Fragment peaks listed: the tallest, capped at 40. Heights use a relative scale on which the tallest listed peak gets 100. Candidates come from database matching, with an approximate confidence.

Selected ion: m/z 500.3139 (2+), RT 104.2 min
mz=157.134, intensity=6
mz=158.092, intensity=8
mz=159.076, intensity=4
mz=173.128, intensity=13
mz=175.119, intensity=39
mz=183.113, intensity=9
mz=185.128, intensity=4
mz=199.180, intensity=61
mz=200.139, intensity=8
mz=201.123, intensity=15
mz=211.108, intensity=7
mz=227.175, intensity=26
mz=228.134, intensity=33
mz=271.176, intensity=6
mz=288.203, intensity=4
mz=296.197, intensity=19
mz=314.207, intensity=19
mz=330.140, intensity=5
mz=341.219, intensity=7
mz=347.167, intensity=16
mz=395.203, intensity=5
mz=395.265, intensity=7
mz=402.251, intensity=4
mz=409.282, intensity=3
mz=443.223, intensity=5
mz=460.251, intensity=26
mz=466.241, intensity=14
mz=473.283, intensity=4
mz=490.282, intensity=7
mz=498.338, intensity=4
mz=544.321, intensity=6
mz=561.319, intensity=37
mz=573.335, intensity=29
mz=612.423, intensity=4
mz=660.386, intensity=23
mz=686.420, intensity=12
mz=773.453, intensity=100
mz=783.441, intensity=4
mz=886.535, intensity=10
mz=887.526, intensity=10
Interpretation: LLSLLLGDR
Posterior probability: 0.99
Could also be: nothing close
Modifications: none | Elemental formula: C45H82N12O13 | Theoretical neutral mass: 998.6124 Da | Precursor error: +0.8 ppm | Explained intensity: 67% | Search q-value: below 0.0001 | Observed mass: 998.613 Da | Residues whose order the peaks leave open: G7-D8
Ion assignments: y1 at 175.12; y3 at 347.17; y4 at 460.25; y5 at 573.34; y6 at 686.42; y7 at 773.45; y8 at 886.54; b2 at 227.18; b3 at 314.21; y1-17 at 158.09; y3-17 at 330.14; y4-17 at 443.22; b3-18 at 296.20; b4-18 at 409.28; a2 at 199.18; LS-28 internal at 173.13; LS-18 internal at 183.11; LS internal at 201.12

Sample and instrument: Species in the dataset: Alteromonas macleodii and Ruegeria pomeroyi DSS-3. Enzyme: trypsin. Mass spectrometer: Orbitrap Fusion.